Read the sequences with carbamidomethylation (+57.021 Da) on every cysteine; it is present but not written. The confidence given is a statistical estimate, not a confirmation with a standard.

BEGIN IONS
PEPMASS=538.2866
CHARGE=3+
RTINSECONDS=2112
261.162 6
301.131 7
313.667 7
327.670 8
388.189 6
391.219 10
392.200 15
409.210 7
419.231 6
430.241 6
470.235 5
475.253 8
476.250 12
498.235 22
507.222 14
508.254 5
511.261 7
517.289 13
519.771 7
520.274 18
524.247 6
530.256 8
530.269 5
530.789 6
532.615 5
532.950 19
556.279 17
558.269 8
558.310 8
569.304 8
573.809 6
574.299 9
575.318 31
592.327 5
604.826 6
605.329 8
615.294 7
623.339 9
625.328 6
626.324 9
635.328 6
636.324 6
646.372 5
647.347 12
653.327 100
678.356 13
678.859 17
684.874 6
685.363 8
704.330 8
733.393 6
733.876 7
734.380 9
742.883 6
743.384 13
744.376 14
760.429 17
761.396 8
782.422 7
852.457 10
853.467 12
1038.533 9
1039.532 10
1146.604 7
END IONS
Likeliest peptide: KEFAVWAKPFFDK
Certainty: 99%
Lower-ranked matches: none in contention
Mods: none
Precursor error: -4.3 ppm
Bonds covered: 11 of 12
Precursor neutral mass: 1611.838 Da
Order taken from the database: F11-D12
Ion assignments:
y3: 409.210
y4: 556.279
y5: 653.327
y6++: 391.219
y7: 852.457
y8: 1038.533
y8++: 519.771
y9++: 569.304
y10++: 604.826
y11++: 678.356
y12++: 742.883
b4: 476.250
b5: 575.318
b6: 761.396
b12++: 733.876
y5-H2O: 635.328
y8-NH3++: 511.261
y12-NH3++: 734.380
b3-NH3: 388.189
b6-H2O: 743.384
b6-NH3: 744.376
precursor-NH3+++: 532.615
internal PFFD: 507.222
y10++ isotope: 605.329
y11++ isotope: 678.859
y8 isotope: 1039.532

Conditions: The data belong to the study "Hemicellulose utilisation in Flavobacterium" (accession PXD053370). The sample originates from Flavobacterium sp. F52. Sample conditions: strain: DSM2064 (UW101); material: whole cells; medium: minimal A medium with glucose. The proteins had been digested by trypsin. Acquired on Orbitrap Fusion.